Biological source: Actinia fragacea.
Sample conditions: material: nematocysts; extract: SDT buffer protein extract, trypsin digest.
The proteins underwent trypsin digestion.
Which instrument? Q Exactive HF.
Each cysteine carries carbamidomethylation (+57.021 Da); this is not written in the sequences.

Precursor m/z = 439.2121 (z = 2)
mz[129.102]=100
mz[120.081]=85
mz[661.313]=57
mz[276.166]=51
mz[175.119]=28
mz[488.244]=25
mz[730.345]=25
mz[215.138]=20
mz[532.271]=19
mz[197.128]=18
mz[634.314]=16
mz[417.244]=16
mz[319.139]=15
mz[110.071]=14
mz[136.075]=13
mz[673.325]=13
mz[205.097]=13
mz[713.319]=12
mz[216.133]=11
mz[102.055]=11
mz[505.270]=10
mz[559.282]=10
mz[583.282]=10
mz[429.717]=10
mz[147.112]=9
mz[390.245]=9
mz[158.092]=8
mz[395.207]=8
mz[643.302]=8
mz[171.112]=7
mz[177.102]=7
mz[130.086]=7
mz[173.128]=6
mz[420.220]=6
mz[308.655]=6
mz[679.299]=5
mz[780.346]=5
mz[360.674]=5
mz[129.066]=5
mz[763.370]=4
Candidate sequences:
  FGNAPDTR - 0.99
Error: +0.8 ppm
Bonds covered: 6 of 7
Stretches of unproven order: P5-D6
Assigned peaks:
175.119 → y1+
276.166 → y2+
488.244 → y4+
559.282 → y5+
673.325 → y6+
730.345 → y7+
205.097 → b2+
319.139 → b3+
158.092 → y1-NH3+
713.319 → y7-NH3+
177.102 → a2+
120.081 → imm F